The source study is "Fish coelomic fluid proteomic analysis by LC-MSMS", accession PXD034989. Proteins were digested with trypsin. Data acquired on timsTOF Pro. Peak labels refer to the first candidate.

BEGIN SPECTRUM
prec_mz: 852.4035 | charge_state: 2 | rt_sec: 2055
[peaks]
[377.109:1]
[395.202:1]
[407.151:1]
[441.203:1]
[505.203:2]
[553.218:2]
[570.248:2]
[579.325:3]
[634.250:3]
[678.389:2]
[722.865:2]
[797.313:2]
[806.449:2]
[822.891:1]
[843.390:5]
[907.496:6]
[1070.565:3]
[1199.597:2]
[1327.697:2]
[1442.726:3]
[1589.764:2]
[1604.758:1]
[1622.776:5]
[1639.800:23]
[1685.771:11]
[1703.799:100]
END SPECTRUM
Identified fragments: y3 at 395.20 | y5 at 579.33 | y6 at 678.39 | y7 at 806.45 | y8 at 907.50 | y9 at 1070.57 | y10 at 1199.60 | y11 at 1327.70 | y12 at 1442.73 | y13 at 1589.76 | b3 at 377.11 | b4 at 505.20 | b5 at 634.25 | b6 at 797.31 | b5-CH4SO at 570.25 | parent-H2O²⁺ at 843.39 | parent at 1703.80
Suggested sequence: NM(+15.99)DKEYTQVALYGR 0.99
PTMs: oxidation on M2
Chemical formula: C73H114N20O25S
Theoretical neutral mass: 1702.7985 Da
Cleavages seen: 10 of 13
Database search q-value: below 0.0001
Residues whose order the peaks leave open: A10-L11, Y12-R14